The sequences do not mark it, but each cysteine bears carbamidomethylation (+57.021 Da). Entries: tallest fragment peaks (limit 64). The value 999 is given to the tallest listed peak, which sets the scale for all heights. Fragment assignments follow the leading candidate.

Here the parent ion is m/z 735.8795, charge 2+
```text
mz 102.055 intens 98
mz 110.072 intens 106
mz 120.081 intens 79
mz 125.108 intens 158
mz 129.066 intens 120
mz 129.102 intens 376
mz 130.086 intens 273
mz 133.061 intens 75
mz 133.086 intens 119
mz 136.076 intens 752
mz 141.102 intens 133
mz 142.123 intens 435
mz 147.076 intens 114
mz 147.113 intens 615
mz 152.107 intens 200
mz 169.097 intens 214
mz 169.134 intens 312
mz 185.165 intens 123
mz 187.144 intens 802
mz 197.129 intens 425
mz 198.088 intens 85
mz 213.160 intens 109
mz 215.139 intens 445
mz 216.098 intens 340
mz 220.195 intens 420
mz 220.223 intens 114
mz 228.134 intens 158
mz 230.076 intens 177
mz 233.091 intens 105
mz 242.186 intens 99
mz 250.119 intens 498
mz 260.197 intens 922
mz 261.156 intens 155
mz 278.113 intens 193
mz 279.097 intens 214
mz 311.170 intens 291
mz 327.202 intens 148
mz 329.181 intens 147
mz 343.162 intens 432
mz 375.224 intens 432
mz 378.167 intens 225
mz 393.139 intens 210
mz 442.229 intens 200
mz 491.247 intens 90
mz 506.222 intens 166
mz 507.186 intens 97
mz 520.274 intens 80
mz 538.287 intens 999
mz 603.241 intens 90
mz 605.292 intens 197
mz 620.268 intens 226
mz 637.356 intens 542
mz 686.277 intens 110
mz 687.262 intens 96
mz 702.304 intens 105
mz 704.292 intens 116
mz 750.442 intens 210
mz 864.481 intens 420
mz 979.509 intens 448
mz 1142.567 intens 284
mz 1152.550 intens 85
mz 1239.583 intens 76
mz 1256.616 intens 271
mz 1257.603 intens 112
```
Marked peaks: 538.29 is y4; 260.20 is y2; 187.14 is a2; 136.08 is imm Y; 147.11 is y1; 637.36 is y5; 250.12 is internal NY-CO; 979.51 is y8; 215.14 is b2; 375.22 is y3; 343.16 is internal DNL; 197.13 is b2-H2O; 864.48 is y7; 129.10 is y1-H2O; 216.10 is internal TN; 311.17 is b3-H2O; 1142.57 is y9; 130.09 is y1-NH3; 1256.62 is y10; 378.17 is internal VYD; 279.10 is internal YD; 393.14 is internal NYD; 750.44 is y6; 442.23 is internal DNLV; 278.11 is internal NY; 230.08 is internal DN; 506.22 is internal YDNL; 228.13 is internal NL; 327.20 is internal NLV; 329.18 is b3; 185.17 is internal LV-CO; 704.29 is b6-NH3; 213.16 is internal LV; 242.19 is y2-H2O; 507.19 is internal NYDN; 491.25 is internal LVYD; 198.09 is internal TN-H2O; 520.27 is y4-H2O; 1239.58 is y10-NH3
Proposed peptide: LTNYDNLVYDIK - 99%
Mods: none
Formula: C67H103N15O22
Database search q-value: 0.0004

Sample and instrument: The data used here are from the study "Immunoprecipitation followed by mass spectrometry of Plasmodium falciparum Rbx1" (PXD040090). Sample species: Plasmodium falciparum 3D7. The sample: treatment: Myc-Trap immunoprecipitation; extract: anti-Myc immunoprecipitate eluate. Digest: trypsin. Mass spectrometer: Q Exactive HF. Fragmentation method: HCD.